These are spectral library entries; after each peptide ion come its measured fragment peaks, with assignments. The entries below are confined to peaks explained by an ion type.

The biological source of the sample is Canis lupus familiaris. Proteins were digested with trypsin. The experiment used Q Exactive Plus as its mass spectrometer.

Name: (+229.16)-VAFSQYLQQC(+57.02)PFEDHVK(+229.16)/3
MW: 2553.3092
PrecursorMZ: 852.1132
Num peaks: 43
101.071 342 immonium Q
102.055 109 immonium E
110.072 521 immonium H
120.081 511 immonium F
133.043 243 immonium C(cam)
136.076 938 immonium Y
216.098 60 int SQ
230.170 999 cleaved tag
242.151 116 int LQ
289.096 71 int QC(+57.02)
301.243 104 a(1)
306.705 88 y(3)++
329.238 179 b(1)
364.219 59 y(4)++
376.276 800 y(1)
400.275 193 b(2)
475.345 403 y(2)
489.197 88 int PFED
502.274 60 y(6)++
519.349 122 a(3)
547.344 183 b(3)
550.800 240 y(7)++
612.403 411 y(3)
616.365 84 b(4)-H2O
622.308 59 y(8)-NH3++
630.812 67 y(8)++
634.375 192 b(4)
727.434 145 y(4)
734.435 99 a(5)
744.420 68 b(5)-H2O
750.365 65 y(10)-NH3++
762.436 692 b(5)
846.427 62 precursor-NH3+++
856.466 96 y(5)
897.497 93 a(6)
925.499 561 b(6)
1003.537 99 y(6)
1038.580 281 b(7)
1100.597 425 y(7)
1113.538 71 y(16)++
1166.644 136 b(8)
1260.625 128 y(8)
1294.689 64 b(9)
Reliability: 99%

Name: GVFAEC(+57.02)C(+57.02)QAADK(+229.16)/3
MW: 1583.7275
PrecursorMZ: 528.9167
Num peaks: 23
101.071 117 immonium Q
102.055 96 immonium E
120.081 999 immonium F
133.043 320 immonium C(cam)
157.097 142 b(2)
230.170 952 cleaved tag
304.165 126 b(3)
347.208 20 a(4)
348.154 71 int FAE
360.133 24 int C(+57.02)QA
361.115 42 int AEC(+57.02)
372.217 21 y(5)-H2O++
375.200 47 b(4)
376.275 663 y(1)
449.126 58 int C(+57.02)C(+57.02)Q
491.302 521 y(2)
504.250 26 b(5)
508.188 36 int FAEC(+57.02)
562.339 465 y(3)
633.377 253 y(4)
744.411 46 y(5)-NH3
761.434 48 y(5)
921.473 23 y(6)
Reliability: 99%

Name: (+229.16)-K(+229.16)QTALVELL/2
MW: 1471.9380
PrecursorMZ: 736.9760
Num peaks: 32
101.071 14 immonium Q
102.055 34 immonium E
132.102 97 y(1)
185.127 14 int AL
185.164 21 int LV-CO
201.122 17 int VE-CO
213.160 23 int LV
215.139 93 int EL-CO
225.123 13 int EL-H2O
229.118 55 int VE
230.170 175 cleaved tag
243.133 34 int EL
245.185 82 y(2)
342.201 30 int LVE
435.286 18 b(4)-H2O++
444.289 719 b(4)++
500.831 889 b(5)++
541.359 11 b(6)-H2O++
550.365 568 b(6)++
587.428 50 b(1)
614.886 999 b(7)++
671.428 205 b(8)++
715.486 27 b(2)
727.976 30 precursor-H2O++
816.539 31 b(3)
859.578 26 a(4)
887.570 112 b(4)
972.660 33 a(5)
1000.654 130 b(5)
1099.724 74 b(6)
1200.763 13 a(7)
1228.767 60 b(7)
Reliability: 99%

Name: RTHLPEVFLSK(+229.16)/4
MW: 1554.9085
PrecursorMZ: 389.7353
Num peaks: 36
102.055 68 immonium E
110.072 999 immonium H
112.087 36 immonium R-NH3
120.081 978 immonium F
173.128 54 int LS-CO
198.111 18 b(3)++
199.108 105 int PE-CO
201.123 13 int LS
223.154 17 y(2)-H2O++
227.103 208 int PE
230.170 217 cleaved tag
232.157 21 y(2)++
239.114 11 int TH
254.653 63 b(4)++
303.179 64 b(5)++
326.171 111 int PEV
340.185 15 int LPE
359.247 11 y(1)-NH3
367.220 27 a(3)
367.701 311 b(6)++
376.276 354 y(1)
378.188 15 b(3)-NH3
395.215 151 b(3)
417.235 122 b(7)++
445.300 27 y(2)-H2O
463.308 529 y(2)
480.304 119 a(4)
490.768 12 b(8)++
508.299 290 b(4)
558.380 24 y(3)-H2O
576.391 48 y(3)
705.447 18 y(4)-H2O
706.395 65 a(6)
734.394 249 b(6)
805.465 47 a(7)
833.463 99 b(7)
Reliability: 99%